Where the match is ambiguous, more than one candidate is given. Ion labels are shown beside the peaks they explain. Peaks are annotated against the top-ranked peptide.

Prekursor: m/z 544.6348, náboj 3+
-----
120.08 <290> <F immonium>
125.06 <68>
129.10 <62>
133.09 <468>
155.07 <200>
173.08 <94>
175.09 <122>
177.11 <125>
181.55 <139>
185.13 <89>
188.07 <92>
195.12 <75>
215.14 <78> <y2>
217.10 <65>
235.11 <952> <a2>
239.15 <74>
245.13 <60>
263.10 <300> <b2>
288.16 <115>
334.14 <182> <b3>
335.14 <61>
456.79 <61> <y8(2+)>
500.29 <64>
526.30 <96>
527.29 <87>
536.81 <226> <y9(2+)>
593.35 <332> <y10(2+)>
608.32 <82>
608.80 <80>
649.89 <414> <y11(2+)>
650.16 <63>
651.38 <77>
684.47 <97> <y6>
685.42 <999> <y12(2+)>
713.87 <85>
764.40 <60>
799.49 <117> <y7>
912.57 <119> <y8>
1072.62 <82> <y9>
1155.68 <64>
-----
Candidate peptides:
1) DFALLC[Carbamidomethyl]LDGKRKPV 99%
Modified residues: carbamidomethylation on C6
Chemical formula: C73H122N20O20S
Error: -2.4 ppm
Intensity explained: 61%
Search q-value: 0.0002
Protein match: Lactotransferrin (LTF, P02788)
Position in protein: 589-602
Organism: Homo sapiens
Residues the ladder does not order: D1-F2, G9-K12, P13-V14

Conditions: The sample was sourced from Homo sapiens. Endogenous (native) tear fluid peptides were profiled to characterise circulating O-glycopeptides and how O-glycan proximity affects proteolytic cleavage. Tear fluid from two individual donors and one pooled sample was analysed label-free without enzymatic digestion. Conditions of this sample: material: tear fluid; extract: endogenous peptides (10 kDa filtrate). Which protease was used? None; the peptides were measured undigested. Mass spectrometer Orbitrap Eclipse, fragmentation HCD.